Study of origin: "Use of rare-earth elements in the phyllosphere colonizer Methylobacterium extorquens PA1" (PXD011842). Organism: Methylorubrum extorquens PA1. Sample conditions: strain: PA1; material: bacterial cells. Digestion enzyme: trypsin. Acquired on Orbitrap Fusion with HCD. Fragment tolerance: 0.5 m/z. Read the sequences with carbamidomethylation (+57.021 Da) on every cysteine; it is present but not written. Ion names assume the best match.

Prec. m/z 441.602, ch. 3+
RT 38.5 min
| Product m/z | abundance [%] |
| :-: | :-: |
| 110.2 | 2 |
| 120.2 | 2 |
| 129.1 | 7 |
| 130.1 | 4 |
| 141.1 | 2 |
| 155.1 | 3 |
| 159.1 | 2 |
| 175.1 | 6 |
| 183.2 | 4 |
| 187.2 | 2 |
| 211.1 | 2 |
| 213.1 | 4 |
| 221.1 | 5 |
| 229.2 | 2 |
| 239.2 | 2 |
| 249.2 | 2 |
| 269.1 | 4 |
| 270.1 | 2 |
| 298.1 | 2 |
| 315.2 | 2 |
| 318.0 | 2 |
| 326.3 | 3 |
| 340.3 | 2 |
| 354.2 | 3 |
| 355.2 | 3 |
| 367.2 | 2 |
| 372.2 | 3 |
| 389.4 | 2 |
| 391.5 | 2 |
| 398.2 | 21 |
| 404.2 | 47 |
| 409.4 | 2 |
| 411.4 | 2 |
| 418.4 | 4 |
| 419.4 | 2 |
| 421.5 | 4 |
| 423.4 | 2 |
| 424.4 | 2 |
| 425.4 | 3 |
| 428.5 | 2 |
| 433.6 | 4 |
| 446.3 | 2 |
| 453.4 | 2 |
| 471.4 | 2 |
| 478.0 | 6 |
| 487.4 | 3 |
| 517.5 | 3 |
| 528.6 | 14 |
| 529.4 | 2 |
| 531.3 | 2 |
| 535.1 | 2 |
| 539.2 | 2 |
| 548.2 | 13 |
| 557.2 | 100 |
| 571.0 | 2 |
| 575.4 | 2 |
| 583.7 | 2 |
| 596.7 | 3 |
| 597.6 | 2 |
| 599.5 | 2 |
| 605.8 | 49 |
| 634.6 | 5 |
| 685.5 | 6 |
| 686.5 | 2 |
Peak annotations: 175.1 (y1 +R), 418.4 (y4 +ATA), 685.5 (y7 +PGI), 421.5 (y8²⁺ +R), 478.0 (y9²⁺ +L), 528.6 (y10²⁺ +T), 557.2 (y11²⁺ +G), 605.8 (y12²⁺ +P), 404.2 (y12³⁺), 453.4 (b9²⁺), 548.2 (y11-H2O²⁺), 398.2 (y12-H2O³⁺), 183.2 (a2), 686.5 (y7 iso1)
What it could be:
  LPGTLRPGIATAR [99%]
Mods: none | Formula: C58H103N19O16 | Calculated mass: 1321.7830 Da | Cleavages seen: 8 of 12 | Protein's organism: Methylorubrum extorquens | Observed mass: 1321.784 Da